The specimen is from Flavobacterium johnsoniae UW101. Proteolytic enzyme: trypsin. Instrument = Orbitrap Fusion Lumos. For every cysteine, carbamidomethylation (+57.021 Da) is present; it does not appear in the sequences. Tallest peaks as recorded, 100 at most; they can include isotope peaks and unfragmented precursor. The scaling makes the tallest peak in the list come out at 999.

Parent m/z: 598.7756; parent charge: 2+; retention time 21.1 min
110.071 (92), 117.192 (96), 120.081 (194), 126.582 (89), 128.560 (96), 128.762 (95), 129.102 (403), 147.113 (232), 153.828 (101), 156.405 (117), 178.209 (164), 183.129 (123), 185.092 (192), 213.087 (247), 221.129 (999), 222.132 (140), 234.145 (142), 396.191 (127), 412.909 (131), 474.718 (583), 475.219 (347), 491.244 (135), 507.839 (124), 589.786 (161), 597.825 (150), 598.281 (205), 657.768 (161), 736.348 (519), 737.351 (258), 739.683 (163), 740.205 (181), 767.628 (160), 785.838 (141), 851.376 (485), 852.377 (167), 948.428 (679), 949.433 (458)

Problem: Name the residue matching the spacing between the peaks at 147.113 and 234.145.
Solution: Gap 87.032: serine (S), residue mass 87.032.

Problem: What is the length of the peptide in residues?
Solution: It has 11 residues.

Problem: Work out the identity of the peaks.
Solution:
* 147.11 = y1 +K
* 234.15 = y2 +S
* 491.24 = y4 +EQ
* 736.35 = y7 +GTS
* 851.38 = y8 +D
* 948.43 = y9 +P
* 474.72 = y9²⁺
* 129.10 = y1-H2O
* 221.13 = a2
* 185.09 = internal-PD-CO
* 213.09 = internal-PD
* 120.08 = F immonium
* 222.13 = a2+i
* 475.22 = y9²⁺+i
* 737.35 = y7+i
* 852.38 = y8+i
* 949.43 = y9+i

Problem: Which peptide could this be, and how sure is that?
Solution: TFPDGTSEQSK
Confidence: 99%
Runners-up: none

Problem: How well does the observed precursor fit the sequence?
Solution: Calc. m/z 598.7751, error +0.8 ppm.

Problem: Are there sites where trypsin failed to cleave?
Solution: Zero missed sites.